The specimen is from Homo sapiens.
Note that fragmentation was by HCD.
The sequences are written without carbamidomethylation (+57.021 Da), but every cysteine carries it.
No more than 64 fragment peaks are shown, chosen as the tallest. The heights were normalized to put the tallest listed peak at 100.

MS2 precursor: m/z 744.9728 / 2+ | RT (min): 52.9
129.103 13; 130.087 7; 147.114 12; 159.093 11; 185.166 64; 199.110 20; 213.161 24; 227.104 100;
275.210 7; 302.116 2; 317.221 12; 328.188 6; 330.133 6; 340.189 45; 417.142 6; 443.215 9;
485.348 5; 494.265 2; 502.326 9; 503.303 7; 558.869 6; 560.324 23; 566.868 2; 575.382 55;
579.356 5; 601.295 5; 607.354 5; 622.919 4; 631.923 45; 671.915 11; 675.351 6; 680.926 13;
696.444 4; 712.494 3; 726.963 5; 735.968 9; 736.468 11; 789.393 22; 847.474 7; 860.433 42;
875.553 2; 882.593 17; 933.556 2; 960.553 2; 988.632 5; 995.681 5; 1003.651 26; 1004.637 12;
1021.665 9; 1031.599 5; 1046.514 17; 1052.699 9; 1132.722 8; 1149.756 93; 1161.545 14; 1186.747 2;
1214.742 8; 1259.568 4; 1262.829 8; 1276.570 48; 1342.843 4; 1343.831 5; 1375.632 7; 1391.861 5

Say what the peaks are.
147.11: y1 +K
275.21: y2 +K
485.35: y4 +PL
712.49: y6 +RA
882.59: y8 +GL
995.68: y9 +L
1052.70: y10 +G
1149.76: y11 +P
575.38: y11++
1262.83: y12 +L
631.92: y12++
696.44: y13++ +E
227.10: b2 +PE
340.19: b3 +L
494.27: b5 +PG
607.35: b6 +L
933.56: b9 +GLR
1214.74: b12 +APL
1342.84: b13 +K
671.92: b13++
129.10: y1-H2O
130.09: y1-NH3
1132.72: y11-NH3
566.87: y11-NH3++
199.11: a2
579.36: a6
1186.75: a12
735.97: prec-H2O++
736.47: prec-NH3++

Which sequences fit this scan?
PELPGLGLRAPLKK
Confidence in the match: near certain

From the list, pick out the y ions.
y1, y2, y4, y6, y8, y9, y10, y11, y12 and y13.